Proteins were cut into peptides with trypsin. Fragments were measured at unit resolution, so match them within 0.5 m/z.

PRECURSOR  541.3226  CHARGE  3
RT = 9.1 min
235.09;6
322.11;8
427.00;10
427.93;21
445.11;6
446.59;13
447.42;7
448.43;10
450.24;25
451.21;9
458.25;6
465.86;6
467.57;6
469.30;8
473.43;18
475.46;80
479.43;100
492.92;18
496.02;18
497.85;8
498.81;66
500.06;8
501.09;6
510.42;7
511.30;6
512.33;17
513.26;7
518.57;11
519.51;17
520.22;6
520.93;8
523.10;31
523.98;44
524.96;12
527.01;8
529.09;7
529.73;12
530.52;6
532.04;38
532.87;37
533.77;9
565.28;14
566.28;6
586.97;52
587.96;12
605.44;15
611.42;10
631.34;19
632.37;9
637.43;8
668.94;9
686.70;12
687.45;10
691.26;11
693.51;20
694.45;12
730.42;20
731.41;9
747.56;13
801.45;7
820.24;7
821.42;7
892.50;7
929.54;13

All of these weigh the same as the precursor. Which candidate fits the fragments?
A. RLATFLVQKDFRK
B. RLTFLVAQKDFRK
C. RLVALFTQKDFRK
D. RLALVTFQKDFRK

B
Matched b and y ion counts: 8 for A, 14 for B, 8 for C and 8 for D.

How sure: 0.99
Ions assigned: y3 450.24, y4 565.28, y5 693.51, y6 821.42, y7 892.50, b5 631.34, b6 730.42, b7 801.45, b8 929.54, b10++ 586.97, b12+++ 492.92, y3 M+1 451.21, y4 M+1 566.28, b5 M+1 632.37, b6 M+1 731.41